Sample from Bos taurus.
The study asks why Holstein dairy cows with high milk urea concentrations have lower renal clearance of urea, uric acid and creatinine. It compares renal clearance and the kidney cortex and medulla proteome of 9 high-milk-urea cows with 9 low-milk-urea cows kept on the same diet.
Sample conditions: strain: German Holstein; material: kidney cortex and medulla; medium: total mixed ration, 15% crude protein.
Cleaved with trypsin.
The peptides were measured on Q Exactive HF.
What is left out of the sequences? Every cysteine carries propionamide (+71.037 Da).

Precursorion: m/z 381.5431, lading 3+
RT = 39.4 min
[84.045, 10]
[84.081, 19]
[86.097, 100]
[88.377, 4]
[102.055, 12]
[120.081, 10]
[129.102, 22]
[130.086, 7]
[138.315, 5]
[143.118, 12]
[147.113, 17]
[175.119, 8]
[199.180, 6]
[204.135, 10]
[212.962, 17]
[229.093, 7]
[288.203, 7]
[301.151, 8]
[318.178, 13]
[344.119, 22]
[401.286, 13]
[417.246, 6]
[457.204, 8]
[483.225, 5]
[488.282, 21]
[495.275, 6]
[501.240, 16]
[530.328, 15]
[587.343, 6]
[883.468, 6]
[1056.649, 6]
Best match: NNDLVVAVNGK
Reliability: 99%
Modifications: none; Chemical formula: C48H83N15O17; Calculated monoisotopic mass: 1141.6091 Da; Explained intensity: 61%; Protein match: Na(+)/H(+) exchange regulatory cofactor NHE-RF3 (PDZK1, Q3T0X8); Organism: Bos taurus
Labelled peaks: immonium K-NH3 (84.081), immonium L/I (86.097), y1-H2O (129.102), y1-NH3 (130.086), y1 (147.113), y2 (204.135), b2 (229.093), y3-NH3 (301.151), y3 (318.178), b3 (344.119), y4 (417.246), b4 (457.204), y5 (488.282)